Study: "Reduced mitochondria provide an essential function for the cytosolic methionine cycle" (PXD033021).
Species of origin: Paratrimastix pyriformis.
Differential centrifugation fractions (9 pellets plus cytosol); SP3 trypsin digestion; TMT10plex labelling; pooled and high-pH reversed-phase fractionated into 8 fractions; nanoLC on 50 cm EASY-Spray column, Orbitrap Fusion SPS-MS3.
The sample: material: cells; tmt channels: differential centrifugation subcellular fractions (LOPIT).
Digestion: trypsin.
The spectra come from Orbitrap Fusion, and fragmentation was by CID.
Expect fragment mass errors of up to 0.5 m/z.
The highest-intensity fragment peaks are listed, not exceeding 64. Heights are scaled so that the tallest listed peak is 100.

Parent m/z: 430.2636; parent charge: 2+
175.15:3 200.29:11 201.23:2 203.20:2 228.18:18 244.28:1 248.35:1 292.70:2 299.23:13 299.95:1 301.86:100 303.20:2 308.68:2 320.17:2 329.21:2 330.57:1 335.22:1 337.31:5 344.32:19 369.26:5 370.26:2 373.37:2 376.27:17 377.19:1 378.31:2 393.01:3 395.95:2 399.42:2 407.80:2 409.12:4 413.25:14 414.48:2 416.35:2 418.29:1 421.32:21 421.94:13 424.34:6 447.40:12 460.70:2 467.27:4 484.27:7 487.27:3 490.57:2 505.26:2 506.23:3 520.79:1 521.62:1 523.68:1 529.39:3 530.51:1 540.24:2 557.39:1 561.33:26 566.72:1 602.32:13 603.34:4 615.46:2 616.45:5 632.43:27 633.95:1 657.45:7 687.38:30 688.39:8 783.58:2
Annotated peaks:
m/z 376.27: y1
m/z 447.40: y2
m/z 561.33: y3
m/z 632.43: y4
m/z 228.18: b3
m/z 299.23: b4
m/z 413.25: b5
m/z 484.27: b6
m/z 467.27: b6-17
m/z 200.29: a3
m/z 421.32: p-18^2+
m/z 377.19: y1 isotope
Candidates, best first:
- GAVANAK[TMT6plex] | good, 90%
Modified residues: a TMT 6/10/11-plex tag on K7
Elemental formula: C34[13C]4H67N10[15N]O11
Calculated mass: 858.5126 Da
Precursor error: +0.0 ppm
Share of listed intensity explained: 37%
Bonds covered: 4 of 6
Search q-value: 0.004
Protein's organism: Paratrimastix pyriformis
Precursor neutral mass: 858.513 Da
Residues the ladder does not order: G1-V3